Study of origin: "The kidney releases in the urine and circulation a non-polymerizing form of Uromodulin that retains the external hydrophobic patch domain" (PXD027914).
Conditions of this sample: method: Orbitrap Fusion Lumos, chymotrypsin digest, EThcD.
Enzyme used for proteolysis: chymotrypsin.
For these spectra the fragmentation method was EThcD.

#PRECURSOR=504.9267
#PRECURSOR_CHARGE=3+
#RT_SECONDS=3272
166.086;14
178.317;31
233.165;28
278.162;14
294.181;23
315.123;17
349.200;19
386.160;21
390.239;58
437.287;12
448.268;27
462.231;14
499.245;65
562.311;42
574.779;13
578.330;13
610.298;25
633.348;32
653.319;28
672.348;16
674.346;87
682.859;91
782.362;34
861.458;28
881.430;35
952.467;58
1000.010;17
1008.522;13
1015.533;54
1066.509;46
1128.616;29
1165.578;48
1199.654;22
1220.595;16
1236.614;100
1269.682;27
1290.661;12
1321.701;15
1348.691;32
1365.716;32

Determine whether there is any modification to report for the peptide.
Yes, report carbamidomethylation on C2.

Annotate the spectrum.
c12 1236.614, c13^2 682.859, b13^2 674.346, c4 499.245, c9 952.467, z10 1015.533, c11 1165.578, c10 1066.509, z5 562.311, c8 881.430, c7 782.362, z6 633.348, z11 1128.616, c6 653.319, z8 861.458, z4 448.268, b12^2 610.298, y2 294.181, z12 1199.654, c3 386.160, z3 349.200, c2 315.123, z2 278.162, y1 166.086, y5 578.330, b11^2 574.779

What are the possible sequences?
HC(+57.02)ALGPEVANVAKF [99%]

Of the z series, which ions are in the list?
z2, z3, z4, z5, z6, z8, z10, z11 and z12.

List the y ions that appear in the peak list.
y1, y2 and y5.